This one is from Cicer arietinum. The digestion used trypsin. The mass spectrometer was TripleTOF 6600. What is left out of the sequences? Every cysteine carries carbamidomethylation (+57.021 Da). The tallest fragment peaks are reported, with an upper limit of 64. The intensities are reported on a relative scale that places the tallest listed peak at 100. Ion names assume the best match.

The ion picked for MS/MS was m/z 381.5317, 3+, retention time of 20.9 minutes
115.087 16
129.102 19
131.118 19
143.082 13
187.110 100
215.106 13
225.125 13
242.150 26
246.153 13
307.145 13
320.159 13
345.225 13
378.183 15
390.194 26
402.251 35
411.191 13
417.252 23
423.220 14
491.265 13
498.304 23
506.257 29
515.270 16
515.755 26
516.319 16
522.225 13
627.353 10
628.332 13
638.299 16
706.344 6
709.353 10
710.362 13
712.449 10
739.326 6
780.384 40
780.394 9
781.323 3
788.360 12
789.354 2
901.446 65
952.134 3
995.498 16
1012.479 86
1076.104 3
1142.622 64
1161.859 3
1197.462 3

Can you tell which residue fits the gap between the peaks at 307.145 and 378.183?
That is a gap of 71.038, so it matches alanine (A) (residue mass 71.037).

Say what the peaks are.
307.145,y2 +CK
378.183,y3 +A
491.265,y4 +L
628.332,y5 +H
788.360,y6 +C
901.446,y7 +L
242.150,b2 +IQ
515.270,b4 +LC
129.102,y1-H2O
1012.479,y8-NH3
225.125,b2-NH3

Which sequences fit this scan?
  IQLCHLACK [99%]

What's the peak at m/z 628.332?
It is y5 at m/z 628.332: the last 5 residues (HLACK), charge 1+.